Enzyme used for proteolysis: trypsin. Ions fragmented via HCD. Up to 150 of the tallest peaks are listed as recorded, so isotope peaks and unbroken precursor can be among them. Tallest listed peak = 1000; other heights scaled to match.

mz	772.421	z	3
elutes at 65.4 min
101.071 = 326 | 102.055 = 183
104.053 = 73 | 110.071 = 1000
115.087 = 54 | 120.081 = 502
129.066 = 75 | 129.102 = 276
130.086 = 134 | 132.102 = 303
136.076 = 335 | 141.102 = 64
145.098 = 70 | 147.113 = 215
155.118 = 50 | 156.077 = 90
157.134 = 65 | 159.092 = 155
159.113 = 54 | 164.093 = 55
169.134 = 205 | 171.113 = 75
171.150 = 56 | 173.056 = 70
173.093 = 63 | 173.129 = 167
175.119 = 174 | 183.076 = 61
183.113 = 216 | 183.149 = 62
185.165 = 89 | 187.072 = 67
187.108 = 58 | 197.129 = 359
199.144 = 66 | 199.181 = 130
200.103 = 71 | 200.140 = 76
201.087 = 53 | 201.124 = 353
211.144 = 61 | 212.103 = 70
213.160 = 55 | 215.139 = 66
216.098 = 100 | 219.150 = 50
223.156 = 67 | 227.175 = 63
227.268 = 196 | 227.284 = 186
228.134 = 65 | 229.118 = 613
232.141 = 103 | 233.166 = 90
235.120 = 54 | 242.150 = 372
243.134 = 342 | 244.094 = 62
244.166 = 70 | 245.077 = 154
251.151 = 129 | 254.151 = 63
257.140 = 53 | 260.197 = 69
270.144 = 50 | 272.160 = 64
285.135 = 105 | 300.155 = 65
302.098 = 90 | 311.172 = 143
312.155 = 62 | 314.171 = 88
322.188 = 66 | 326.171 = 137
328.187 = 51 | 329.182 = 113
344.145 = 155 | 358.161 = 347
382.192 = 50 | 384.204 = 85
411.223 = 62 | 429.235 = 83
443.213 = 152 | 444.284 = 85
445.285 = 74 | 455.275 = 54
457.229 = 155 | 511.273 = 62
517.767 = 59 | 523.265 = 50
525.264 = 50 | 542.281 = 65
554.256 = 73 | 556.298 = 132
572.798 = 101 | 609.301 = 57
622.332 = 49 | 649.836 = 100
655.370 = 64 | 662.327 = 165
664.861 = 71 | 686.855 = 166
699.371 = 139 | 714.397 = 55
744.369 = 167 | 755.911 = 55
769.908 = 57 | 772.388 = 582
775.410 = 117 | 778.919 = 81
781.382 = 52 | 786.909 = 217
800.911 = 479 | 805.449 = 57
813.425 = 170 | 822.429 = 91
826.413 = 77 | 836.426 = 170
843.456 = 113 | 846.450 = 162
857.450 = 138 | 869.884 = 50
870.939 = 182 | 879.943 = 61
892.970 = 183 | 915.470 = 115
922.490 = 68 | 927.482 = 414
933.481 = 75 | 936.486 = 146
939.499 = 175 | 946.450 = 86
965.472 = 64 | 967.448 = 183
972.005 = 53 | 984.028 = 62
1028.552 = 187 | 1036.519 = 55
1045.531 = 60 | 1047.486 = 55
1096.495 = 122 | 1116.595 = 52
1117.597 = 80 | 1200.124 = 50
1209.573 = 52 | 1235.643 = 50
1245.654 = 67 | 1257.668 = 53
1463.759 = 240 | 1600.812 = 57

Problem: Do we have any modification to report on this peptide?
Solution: No, none.

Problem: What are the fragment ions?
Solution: y1 (132.102); y4 (444.284); b2 (229.118); b3 (358.161); b4 (457.229); b5 (556.298); b6 (655.370); b8 (939.499); b13 (1463.759); b14 (1600.812); b14(2+) (800.911); b15(2+) (857.450); b16(2+) (892.970); b17(2+) (936.486); b19(2+) (1028.552); y2-18 (242.150); y2-17 (243.134); y3-17 (314.171); y15-17(2+) (822.429); b17-18(2+) (927.482); b18-18(2+) (984.028); a2 (201.124); a4 (429.235); internal-IAS-18 (254.151); internal-IAS (272.160); internal-LGE (300.155); internal-HIA (322.188); internal-EVV (328.187); internal-DEV (344.145); internal-VFH (384.204); internal-DEVV (443.213); internal-VVVF (445.285); internal-PLGEQ (525.264); internal-PLGEQH (662.327); immonium Q (101.071); immonium E (102.055); immonium H (110.071); immonium F (120.081)

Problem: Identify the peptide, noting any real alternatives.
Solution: IDEVVVFHPLGEQHIASIAQI (firm, 99%)

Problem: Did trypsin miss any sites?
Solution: No missed sites.

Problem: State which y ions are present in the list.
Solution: y1 and y4.

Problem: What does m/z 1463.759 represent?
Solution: The ion b13 gives the peak at m/z 1463.759; it corresponds to the first 13 residues (IDEVVVFHPLGEQ), charge 1+.